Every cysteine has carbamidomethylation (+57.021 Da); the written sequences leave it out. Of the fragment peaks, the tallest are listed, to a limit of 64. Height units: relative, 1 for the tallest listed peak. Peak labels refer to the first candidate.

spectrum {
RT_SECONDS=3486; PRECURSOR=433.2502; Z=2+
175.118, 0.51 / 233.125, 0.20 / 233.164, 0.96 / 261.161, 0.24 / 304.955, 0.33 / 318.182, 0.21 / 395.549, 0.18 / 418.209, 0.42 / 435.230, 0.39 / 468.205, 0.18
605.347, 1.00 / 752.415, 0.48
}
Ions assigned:
175.118  y1
435.230  y3
605.347  y5
752.415  y6
261.161  b2
318.182  b3
418.209  y3-NH3
233.164  a2
Peptide: LFGLPYR - 0.99
Precursor error: +0.1 ppm; Intensity explained: 82%; Backbone bonds with an ion: 5 of 6; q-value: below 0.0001; From protein: Uncharacterized protein Rv0088 (Rv0088, P9WM73); Position in protein: 132-138; Residues the ladder does not order: P5-Y6

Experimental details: The analysed material came from Mycobacterium tuberculosis. The digesting enzyme was trypsin. Acquired on Q Exactive.